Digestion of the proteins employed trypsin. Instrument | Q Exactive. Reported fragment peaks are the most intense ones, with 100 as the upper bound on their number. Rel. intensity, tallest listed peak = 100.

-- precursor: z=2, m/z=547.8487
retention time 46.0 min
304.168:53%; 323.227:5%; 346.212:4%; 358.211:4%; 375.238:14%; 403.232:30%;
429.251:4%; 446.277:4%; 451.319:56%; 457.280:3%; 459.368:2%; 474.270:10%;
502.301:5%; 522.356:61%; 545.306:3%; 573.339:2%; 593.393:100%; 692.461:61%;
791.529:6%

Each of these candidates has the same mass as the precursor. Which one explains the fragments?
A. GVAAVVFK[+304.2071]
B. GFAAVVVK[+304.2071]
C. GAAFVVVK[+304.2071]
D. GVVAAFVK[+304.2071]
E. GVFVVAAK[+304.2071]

Choice E (GVFVVAAK[+304.2071]). Number of matched b and y ions: 1 for A, 2 for B, 2 for C, 2 for D and 9 for E.

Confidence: 99%
Ions assigned: 304.168 b3, 346.212 internal-VFV, 375.238 a4, 403.232 b4, 451.319 y1, 502.301 b5, 522.356 y2, 573.339 b6, 593.393 y3, 692.461 y4, 791.529 y5